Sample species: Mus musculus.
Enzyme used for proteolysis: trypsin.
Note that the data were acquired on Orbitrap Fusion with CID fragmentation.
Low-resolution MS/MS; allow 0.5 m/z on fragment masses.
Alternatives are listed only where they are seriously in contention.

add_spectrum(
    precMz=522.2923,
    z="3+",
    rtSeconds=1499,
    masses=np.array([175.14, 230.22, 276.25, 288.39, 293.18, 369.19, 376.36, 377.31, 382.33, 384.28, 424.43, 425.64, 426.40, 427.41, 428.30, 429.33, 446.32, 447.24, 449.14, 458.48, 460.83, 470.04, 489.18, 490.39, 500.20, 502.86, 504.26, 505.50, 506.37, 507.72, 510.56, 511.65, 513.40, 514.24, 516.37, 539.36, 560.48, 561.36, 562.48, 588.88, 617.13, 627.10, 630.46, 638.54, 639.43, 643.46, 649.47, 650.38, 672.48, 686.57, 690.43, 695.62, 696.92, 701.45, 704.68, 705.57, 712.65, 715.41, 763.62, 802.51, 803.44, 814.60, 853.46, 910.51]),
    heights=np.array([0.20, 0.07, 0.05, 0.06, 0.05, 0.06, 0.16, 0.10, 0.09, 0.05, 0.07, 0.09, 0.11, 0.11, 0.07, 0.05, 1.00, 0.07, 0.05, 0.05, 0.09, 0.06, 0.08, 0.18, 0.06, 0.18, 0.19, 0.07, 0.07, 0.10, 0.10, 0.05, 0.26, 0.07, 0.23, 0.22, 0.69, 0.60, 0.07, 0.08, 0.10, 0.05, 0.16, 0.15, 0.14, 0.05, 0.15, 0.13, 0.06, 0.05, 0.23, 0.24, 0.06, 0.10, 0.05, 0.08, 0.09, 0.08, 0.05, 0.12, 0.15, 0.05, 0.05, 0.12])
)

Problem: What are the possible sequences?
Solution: [TMT6plex]-RAVVGYEDGTIR - 99%

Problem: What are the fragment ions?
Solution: {"y1 +R": 175.14, "y2 +I": 288.39, "y4 +GT": 446.32, "y5 +D": 561.36, "y6 +E": 690.43, "y7 +Y": 853.46, "y8 +G": 910.51, "b5": 712.65, "b7²⁺ +YE": 502.86, "b8²⁺ +D": 560.48, "b9²⁺ +G": 588.88, "b3-NH3": 539.36, "b4-NH3": 638.54, "b10-H2O²⁺": 630.46, "precursor-H2O³⁺": 516.37, "y4 isotope": 447.24, "y5 isotope": 562.48}

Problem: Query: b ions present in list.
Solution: b5, b7, b8 and b9.

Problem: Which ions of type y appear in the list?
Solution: y1, y2, y4, y5, y6, y7 and y8.